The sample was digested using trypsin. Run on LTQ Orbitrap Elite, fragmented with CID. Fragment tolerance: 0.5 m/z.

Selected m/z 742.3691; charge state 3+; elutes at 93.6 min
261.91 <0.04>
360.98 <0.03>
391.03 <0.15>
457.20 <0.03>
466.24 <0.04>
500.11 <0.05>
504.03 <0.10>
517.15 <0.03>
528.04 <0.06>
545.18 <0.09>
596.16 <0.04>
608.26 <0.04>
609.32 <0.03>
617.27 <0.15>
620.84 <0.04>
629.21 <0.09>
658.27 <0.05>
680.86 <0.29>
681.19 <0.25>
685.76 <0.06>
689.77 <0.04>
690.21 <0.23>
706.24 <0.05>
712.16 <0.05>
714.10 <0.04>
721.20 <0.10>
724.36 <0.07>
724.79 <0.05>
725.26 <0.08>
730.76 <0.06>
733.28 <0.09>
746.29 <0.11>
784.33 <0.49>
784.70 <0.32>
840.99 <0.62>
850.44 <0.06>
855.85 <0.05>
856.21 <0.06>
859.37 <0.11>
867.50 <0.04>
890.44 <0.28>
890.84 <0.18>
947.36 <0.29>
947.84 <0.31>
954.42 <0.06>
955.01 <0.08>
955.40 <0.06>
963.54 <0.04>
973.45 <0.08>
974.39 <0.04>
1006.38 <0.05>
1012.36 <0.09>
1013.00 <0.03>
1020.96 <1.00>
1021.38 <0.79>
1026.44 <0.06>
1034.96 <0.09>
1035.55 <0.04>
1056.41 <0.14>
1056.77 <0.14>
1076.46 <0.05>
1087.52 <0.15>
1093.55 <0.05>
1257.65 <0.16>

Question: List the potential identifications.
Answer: IAFNVIPHIDVFM[Oxidation]EDGYTK (99%)

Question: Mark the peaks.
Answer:
545.18 b5
681.19 y17+++
712.16 y6
784.33 y13++
840.99 y14++
859.37 y7
890.44 y15++
947.84 y16++
1006.38 y8
1020.96 y17++
1056.77 y18++
1087.52 y9-H2O

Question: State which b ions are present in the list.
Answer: b5.